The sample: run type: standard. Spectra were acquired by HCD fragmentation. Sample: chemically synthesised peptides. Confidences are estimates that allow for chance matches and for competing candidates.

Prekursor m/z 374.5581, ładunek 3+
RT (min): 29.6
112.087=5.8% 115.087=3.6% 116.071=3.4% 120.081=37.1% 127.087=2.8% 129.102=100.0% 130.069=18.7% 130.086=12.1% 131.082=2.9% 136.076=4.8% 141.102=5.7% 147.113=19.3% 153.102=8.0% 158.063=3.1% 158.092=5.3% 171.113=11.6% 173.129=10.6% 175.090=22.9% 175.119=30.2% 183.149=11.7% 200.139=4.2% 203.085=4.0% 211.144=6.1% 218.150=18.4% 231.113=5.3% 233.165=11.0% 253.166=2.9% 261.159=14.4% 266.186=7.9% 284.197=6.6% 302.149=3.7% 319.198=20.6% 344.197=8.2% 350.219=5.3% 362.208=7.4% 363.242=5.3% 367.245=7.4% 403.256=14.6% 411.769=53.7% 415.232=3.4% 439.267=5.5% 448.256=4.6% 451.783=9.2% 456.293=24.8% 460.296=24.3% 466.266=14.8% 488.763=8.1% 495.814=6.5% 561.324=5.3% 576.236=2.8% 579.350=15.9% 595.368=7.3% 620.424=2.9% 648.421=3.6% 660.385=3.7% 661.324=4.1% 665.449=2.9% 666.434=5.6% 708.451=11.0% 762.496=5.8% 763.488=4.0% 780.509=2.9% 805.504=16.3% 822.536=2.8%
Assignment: MAPPLRPLAR (high, 99%)
Modified residues: none
Calculated mass: 1120.6539 Da
Observed mass: 1120.652 Da
Stretches of unproven order: L5-R6, P7-A9
Annotation: immonium R-17 = 112.087, y1-17 = 158.092, a2 = 175.090, y1 = 175.119, b2 = 203.085, y6^2+ = 363.242, int(PLR) = 367.245, y7-17^2+ = 403.256, y7^2+ = 411.769, y4-17 = 439.267, y8-17^2+ = 451.783, y4 = 456.293, y8^2+ = 460.296, y9^2+ = 495.814, y5-17 = 595.368, int(PLRPLA) = 648.421, y6-17 = 708.451, y7-17 = 805.504, y7 = 822.536